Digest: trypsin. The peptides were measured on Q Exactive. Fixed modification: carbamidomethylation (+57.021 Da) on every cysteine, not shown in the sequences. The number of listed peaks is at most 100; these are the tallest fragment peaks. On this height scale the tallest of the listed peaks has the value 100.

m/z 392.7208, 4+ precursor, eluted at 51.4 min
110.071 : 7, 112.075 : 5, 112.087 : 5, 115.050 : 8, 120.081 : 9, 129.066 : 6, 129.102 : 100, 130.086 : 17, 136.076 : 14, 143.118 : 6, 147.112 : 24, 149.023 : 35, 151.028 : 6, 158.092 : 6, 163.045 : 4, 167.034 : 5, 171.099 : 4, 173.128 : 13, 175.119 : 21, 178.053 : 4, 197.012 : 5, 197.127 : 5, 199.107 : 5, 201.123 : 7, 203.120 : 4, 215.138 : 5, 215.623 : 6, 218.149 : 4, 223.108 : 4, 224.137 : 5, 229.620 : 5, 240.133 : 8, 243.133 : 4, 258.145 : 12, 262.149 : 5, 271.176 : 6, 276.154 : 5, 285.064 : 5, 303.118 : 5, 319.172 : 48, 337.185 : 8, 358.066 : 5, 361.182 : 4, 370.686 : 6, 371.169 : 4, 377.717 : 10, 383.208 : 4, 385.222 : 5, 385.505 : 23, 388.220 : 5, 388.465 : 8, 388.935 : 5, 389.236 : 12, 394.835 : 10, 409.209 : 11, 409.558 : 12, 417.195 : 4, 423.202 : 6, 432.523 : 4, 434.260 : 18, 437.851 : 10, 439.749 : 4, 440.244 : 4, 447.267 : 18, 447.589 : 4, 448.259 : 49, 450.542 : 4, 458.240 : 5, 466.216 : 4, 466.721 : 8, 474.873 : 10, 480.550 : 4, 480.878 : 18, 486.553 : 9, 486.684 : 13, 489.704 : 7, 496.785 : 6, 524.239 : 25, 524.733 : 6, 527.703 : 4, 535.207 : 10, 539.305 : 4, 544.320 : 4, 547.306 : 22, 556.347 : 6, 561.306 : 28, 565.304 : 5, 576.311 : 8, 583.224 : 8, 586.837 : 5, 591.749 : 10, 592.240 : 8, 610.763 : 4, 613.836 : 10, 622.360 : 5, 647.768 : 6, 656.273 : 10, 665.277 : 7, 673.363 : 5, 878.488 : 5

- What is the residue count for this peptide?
  Residues: 14.

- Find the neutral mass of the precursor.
  The m/z less the proton mass (1.00728), all multiplied by 4, is 1566.854 Da.

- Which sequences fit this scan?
  1) SRGRVPELPEKGSR	0.99

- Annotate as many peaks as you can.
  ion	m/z
y1	175.119
y2	262.149
y3	319.172
y4	447.267
y4²⁺	224.137
y5	576.311
y6	673.363
y6²⁺	337.185
b8²⁺	448.259
b9²⁺	496.785
b10²⁺	561.306
y1-NH3	158.092
y4-NH3²⁺	215.623
y10-H2O²⁺	547.306
b5-NH3	539.305
b7-NH3²⁺	383.208
b8-NH3	878.488
b8-NH3²⁺	439.749
precursor-H2O⁴⁺	388.220
precursor-NH3⁴⁺	388.465
imm. R-NH3	112.087

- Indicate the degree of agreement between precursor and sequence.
  Theory gives m/z 392.7220; the error is then -3.1 ppm.

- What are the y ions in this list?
  y1, y2, y3, y4, y5 and y6.

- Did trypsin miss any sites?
  3 (after R2, R4 and K11).

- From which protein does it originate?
  Zinc finger CCCH domain-containing protein 13 (ZC3H13, Q5T200, Homo sapiens), residues 563 to 576.